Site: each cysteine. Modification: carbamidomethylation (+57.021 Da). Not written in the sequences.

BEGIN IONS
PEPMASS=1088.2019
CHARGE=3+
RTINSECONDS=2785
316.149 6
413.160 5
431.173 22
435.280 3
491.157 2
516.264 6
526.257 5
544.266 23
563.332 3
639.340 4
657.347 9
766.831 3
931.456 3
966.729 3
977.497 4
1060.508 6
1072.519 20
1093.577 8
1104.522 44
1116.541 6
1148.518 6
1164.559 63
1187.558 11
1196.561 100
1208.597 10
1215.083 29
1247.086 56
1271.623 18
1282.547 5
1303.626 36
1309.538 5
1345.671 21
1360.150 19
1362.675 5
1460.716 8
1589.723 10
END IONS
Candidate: DLSDIIITPSPVM[Oxidation]FQEDHDVW[Dioxidation]NVQLFR
ID confidence: medium
Other possibilities: DLSDIIITPSP[Oxidation]VMFQEDHDVW[Dioxidation]NVQLFR [very low]
The site of the modification is ambiguous.
Observed mass: 3261.584 Da
Marked peaks under the best match: 1196.561 is y19²⁺, 1164.559 is y19-CH4SO²⁺, 1247.086 is y20²⁺, 1104.522 is y17²⁺, 1303.626 is y21²⁺, 1215.083 is y20-CH4SO²⁺, 544.266 is b5, 431.173 is b4, 1345.671 is y10, 1072.519 is y17-CH4SO²⁺, 1360.150 is y22²⁺, 1271.623 is y21-CH4SO²⁺, 1187.558 is y19-H2O²⁺, 1589.723 is y12, 1208.597 is y9, 657.347 is b6, 1093.577 is y8, 1460.716 is y11, 316.149 is b3, 516.264 is a5, 413.160 is b4-H2O, 526.257 is b5-H2O, 977.497 is y7-NH3, 639.340 is b6-H2O, 563.332 is y4

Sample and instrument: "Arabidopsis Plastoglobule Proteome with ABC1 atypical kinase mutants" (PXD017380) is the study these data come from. Sample source (organism): Arabidopsis thaliana. Sample details: strain: Col-0; time: 2.5 weeks growth; medium: soil, 16 hour photoperiod. Digest: trypsin. Instrument for these spectra: Q Exactive.